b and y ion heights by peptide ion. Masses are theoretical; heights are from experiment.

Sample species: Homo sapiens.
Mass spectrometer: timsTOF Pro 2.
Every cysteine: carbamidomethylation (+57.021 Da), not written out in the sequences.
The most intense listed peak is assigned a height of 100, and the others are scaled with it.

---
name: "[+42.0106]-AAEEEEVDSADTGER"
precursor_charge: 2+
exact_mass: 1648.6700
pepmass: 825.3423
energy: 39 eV
mz_values: [443.177, 462.231, 572.220, 701.262, 735.327, 850.354, 949.422, 1078.465, 1207.507]
intensity_values: [100, 31, 78, 63, 30, 51, 46, 50, 78]
label: ["b4", "y4", "b5", "b6", "y7", "y8", "y9", "y10", "y11"]

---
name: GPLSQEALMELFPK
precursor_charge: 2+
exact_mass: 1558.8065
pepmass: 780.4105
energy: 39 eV
mz_values: [244.166, 483.256, 633.361, 764.401, 796.420, 877.485, 927.460, 948.522, 1056.503, 1077.565, 1169.587, 1205.623, 1292.656, 1316.656, 1405.740]
intensity_values: [100, 96, 63, 75, 75, 17, 54, 62, 71, 75, 44, 71, 25, 54, 37]
label: ["y2", "b5", "y5", "y6", "b8", "y7", "b9", "y8", "b10", "y9", "b11", "y10", "y11", "b12", "y12"]

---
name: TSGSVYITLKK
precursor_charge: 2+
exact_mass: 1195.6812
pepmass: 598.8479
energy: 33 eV
mz_values: [275.208, 333.140, 388.292, 489.340, 595.272, 602.424, 765.487, 864.555, 951.587, 1008.609, 1095.641]
intensity_values: [52, 82, 24, 62, 100, 77, 70, 55, 73, 70, 30]
label: ["y2", "b4", "y3", "y4", "b6", "y5", "y6", "y7", "y8", "y9", "y10"]

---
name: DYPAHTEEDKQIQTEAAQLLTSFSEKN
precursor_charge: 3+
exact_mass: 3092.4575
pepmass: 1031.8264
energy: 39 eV
mz_values: [390.198, 477.230, 624.299, 711.331, 812.378, 893.400, 925.463, 943.379, 1038.547, 1141.550, 1166.605, 1237.642, 1255.616, 1427.644, 1555.702, 1666.828]
intensity_values: [49, 87, 65, 30, 61, 100, 70, 82, 35, 93, 65, 65, 72, 35, 55, 43]
label: ["y3", "y4", "y5", "y6", "y7", "b15^2", "y8", "b8", "y9", "b20^2", "y10", "y11", "y22^2", "b12", "b13", "y15"]

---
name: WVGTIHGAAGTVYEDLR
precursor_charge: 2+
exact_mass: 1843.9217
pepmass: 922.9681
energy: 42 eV
mz_values: [288.203, 444.224, 532.273, 557.308, 694.367, 751.389, 794.404, 822.426, 893.463, 952.473, 1023.511, 1051.532, 1094.548, 1151.569, 1288.628, 1502.760, 1557.733]
intensity_values: [93, 58, 61, 47, 100, 70, 31, 97, 42, 64, 50, 19, 60, 36, 29, 5, 13]
label: ["y2", "b4", "y4", "b5", "b6", "b7", "y6", "b8", "b9", "y8", "y9", "b11", "y10", "y11", "y12", "y14", "b15"]

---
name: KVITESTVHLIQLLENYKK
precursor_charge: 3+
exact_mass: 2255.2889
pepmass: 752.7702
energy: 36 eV
mz_values: [341.255, 498.280, 554.822, 571.345, 611.364, 675.393, 731.935, 794.441, 843.483, 858.493, 907.525, 908.004, 958.528, 1015.070, 1035.583, 1064.604]
intensity_values: [49, 68, 100, 79, 70, 50, 74, 57, 54, 92, 64, 65, 69, 52, 41, 41]
label: ["b3", "b9^2", "b10^2", "b5", "b11^2", "b12^2", "b13^2", "y6", "y14^2", "b8", "y7", "y15^2", "y16^2", "y17^2", "y8", "y18^2"]

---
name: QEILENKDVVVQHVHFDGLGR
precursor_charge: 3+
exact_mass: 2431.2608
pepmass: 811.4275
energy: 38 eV
mz_values: [401.204, 402.246, 517.273, 519.267, 583.297, 664.341, 727.362, 731.899, 801.400, 884.971, 900.469, 910.482, 958.505, 970.484, 975.003, 1031.545, 1037.528, 1069.552, 1088.087, 1168.621, 1264.655]
intensity_values: [5, 47, 71, 88, 61, 55, 50, 52, 42, 53, 45, 45, 51, 26, 48, 100, 21, 28, 39, 27, 62]
label: ["y7^2", "y4", "y5", "y9^2", "y10^2", "y6", "b6", "y13^2", "y7", "b15^2", "y8", "y16^2", "b16^2", "b8", "y17^2", "y18^2", "y9", "b9", "y19^2", "b10", "y11"]

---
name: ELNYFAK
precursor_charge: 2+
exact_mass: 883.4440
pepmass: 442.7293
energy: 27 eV
mz_values: [357.177, 365.218, 520.240, 528.282, 642.325, 755.409]
intensity_values: [36, 100, 53, 42, 71, 36]
label: ["b3", "y3", "b4", "y4", "y5", "y6"]